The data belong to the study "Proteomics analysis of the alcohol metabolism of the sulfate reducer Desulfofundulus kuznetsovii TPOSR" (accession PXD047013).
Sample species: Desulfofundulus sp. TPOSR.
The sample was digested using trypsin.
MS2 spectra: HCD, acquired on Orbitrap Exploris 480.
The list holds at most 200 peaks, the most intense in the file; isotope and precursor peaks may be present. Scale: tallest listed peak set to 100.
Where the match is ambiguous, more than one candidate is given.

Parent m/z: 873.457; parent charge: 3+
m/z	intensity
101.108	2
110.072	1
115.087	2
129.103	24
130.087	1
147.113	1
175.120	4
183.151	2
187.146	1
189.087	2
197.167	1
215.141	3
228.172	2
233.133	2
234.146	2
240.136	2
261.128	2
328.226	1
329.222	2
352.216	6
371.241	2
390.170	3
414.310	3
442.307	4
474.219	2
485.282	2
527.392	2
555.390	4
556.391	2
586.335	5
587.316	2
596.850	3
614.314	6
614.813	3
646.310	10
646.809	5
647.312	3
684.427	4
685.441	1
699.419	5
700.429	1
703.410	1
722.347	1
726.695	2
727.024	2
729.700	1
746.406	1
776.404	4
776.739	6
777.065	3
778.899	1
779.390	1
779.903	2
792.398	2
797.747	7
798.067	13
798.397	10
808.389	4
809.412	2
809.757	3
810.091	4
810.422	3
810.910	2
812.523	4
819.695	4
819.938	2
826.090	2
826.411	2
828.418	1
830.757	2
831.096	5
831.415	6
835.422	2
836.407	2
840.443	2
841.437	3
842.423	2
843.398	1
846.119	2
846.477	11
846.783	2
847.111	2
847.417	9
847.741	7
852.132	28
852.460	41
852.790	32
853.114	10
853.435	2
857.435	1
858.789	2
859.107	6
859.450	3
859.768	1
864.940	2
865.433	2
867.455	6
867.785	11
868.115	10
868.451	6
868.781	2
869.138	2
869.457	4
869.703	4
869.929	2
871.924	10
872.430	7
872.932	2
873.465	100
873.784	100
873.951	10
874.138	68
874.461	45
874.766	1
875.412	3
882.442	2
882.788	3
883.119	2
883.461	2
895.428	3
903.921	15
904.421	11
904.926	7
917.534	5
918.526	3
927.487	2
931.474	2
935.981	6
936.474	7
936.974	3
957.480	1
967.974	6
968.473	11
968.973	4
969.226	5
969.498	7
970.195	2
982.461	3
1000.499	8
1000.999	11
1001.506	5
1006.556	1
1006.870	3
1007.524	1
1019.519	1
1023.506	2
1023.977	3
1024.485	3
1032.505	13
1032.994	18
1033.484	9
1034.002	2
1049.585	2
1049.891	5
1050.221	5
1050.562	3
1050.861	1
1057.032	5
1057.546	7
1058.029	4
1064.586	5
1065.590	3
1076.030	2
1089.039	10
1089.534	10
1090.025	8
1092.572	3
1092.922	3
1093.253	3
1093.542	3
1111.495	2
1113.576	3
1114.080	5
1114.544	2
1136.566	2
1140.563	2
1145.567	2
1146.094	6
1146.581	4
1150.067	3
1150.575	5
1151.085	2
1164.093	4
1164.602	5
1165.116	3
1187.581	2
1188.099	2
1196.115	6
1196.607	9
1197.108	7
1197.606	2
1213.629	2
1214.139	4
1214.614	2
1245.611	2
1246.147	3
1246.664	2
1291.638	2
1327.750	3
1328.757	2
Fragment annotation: y1+ at 175.12, y6++ at 352.22, y10+ at 1291.64, y10++ at 646.31, y14++ at 875.41, y15++ at 903.92, y16++ at 967.97, y17++ at 1032.51, y18++ at 1089.04, y19++ at 1145.57, y20++ at 1196.12, y21+++ at 830.76, b2+ at 228.17, b3+ at 329.22, b4+ at 442.31, b5+ at 555.39, b6+ at 684.43, b7+ at 812.52, b12+ at 1327.75, y10-CH4SO++ at 614.31, y15-CH4SO++ at 871.92, y15-NH3++ at 895.43, y17-CH4SO++ at 1000.50, y17-H2O++ at 1023.51, y17-NH3++ at 1023.98, y18-CH4SO++ at 1057.03, y19-CH4SO++ at 1113.58, y19-H2O++ at 1136.57, y20-NH3++ at 1187.58, b14-NH3++ at 810.91, b21-H2O++ at 1213.63, b21-NH3++ at 1214.14, a1+ at 101.11, a4+ at 414.31, a5+ at 527.39, parent-CH4SO+++ at 852.13, parent-H2O+++ at 867.46, parent-NH3+++ at 867.79, parent+++ at 873.47, int(TLI) at 328.23, int(RLT) at 371.24, b5+ 13C at 556.39, y10-CH4SO++ 13C at 614.81, y10++ 13C at 646.81, y10++ 13C2 at 647.31, y21+++ 13C at 831.10, parent-CH4SO+++ 13C at 852.46, parent-CH4SO+++ 13C2 at 852.79, parent-NH3+++ 13C at 868.12, parent-NH3+++ 13C2 at 868.45, parent-NH3+++ 13C3 at 868.78, y15-CH4SO++ 13C at 872.43, y15-CH4SO++ 13C2 at 872.93, y15++ 13C at 904.42, y15++ 13C2 at 904.93, y16++ 13C at 968.47, y16++ 13C2 at 968.97, y17-CH4SO++ 13C at 1001.00, y17-CH4SO++ 13C2 at 1001.51, y17-NH3++ 13C at 1024.49, y18++ 13C at 1089.53, y19-CH4SO++ 13C at 1114.08, y20++ 13C at 1196.61, y20++ 13C2 at 1197.11, y20++ 13C3 at 1197.61, b12+ 13C at 1328.76
Top hit: KVTLIEKGELTDYM[Oxidation]YDRLTASR - strong
Modified residues: oxidation on M14; Molecular formula: C114H188N30O38S; Monoisotopic mass: 2617.3422 Da; Share of listed intensity explained: 43%; Cleavages seen: 11 of 21; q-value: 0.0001; Neutral mass: 2617.349 Da